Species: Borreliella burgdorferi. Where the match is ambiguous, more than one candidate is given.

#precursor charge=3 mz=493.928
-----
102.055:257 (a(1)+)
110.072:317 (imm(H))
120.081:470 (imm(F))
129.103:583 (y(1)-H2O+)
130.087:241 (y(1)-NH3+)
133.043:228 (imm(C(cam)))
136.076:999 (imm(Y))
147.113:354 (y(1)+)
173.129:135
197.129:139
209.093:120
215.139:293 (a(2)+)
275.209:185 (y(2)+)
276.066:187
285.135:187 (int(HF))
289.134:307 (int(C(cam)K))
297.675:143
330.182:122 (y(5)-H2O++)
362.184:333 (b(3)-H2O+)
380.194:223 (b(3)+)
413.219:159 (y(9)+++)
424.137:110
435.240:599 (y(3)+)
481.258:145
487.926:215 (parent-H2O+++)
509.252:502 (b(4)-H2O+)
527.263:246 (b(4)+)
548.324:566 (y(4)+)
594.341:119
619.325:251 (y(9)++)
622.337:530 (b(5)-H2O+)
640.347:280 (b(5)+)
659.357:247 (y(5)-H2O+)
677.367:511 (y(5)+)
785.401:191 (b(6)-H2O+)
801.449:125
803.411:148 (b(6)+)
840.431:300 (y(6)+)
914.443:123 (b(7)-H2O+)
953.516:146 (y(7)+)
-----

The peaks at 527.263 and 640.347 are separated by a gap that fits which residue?
Measured gap 113.084 versus residue mass 113.084: a match to leucine or isoleucine (L/I).

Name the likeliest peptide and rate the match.
- ELHFLYEIC(cam)KK, firm, 99%